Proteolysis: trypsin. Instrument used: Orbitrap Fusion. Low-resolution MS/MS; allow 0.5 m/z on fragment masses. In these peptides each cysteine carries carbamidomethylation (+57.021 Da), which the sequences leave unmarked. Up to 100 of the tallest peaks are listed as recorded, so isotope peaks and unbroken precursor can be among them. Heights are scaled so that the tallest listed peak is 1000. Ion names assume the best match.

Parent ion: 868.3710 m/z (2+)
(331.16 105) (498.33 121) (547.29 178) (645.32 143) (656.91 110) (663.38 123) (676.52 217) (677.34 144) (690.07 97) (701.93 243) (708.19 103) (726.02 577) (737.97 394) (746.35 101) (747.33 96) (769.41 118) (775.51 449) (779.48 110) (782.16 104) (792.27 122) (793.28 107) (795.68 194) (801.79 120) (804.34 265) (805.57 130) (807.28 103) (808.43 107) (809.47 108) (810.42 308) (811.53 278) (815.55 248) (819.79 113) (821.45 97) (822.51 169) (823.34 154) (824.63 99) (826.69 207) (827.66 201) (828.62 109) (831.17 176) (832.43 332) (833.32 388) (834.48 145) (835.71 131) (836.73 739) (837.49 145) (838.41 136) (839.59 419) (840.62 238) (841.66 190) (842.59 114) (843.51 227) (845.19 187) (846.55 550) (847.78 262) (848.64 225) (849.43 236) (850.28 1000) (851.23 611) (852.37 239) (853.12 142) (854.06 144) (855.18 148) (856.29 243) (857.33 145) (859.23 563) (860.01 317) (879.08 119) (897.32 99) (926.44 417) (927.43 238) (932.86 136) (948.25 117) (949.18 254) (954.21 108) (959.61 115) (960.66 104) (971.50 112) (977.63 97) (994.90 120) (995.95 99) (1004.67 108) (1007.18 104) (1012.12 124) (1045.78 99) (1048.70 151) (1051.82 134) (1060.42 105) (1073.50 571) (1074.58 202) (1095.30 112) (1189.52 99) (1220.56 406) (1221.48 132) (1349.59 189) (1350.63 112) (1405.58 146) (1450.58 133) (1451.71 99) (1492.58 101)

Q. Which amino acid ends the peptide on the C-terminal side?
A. That is lysine (K).

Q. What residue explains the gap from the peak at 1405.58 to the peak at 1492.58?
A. Between the peaks lies a gap of 87.00, matching serine (S), for which the residue mass is 87.03.

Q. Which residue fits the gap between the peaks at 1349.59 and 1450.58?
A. Gap of 100.99 observed, consistent with residue mass 101.05 for threonine (T).

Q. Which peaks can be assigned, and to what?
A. 726.02 y12^2 | 1073.50 y9 | 859.23 precursor-H2O^2 | 775.51 y13^2 | 839.59 y7 | 926.44 y8 | 1220.56 y10 | 810.42 b7 | 927.43 y8+i | 840.62 y7+i | 1074.58 y9+i | 1349.59 y11 | 547.29 y5 | 1405.58 b12 | 645.32 b6-H2O | 1450.58 y12 | 1221.48 y10+i | 663.38 b6 | 792.27 b7-H2O | 498.33 b5-H2O | 1350.63 y11+i | 1060.42 b9 | 331.16 y3 | 1492.58 b13 | 1451.71 y12+i | 897.32 b8 | 1189.52 b10 | 821.45 y7-H2O

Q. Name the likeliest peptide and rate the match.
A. GEVTEM[+15.9949]FSYEESSPK, probability 99%

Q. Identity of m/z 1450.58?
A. The peak at m/z 1450.58 is assigned to y12, which represents the last 12 residues (TEMFSYEESSPK), charge 1+.

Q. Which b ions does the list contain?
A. b6, b7, b8, b9, b10, b12 and b13.

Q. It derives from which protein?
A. Histocompatibility minor 13 (HM13, A0A3Q2KKI1), residues 338 to 352.

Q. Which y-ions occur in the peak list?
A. y3, y5, y7, y8, y9, y10, y11, y12 and y13.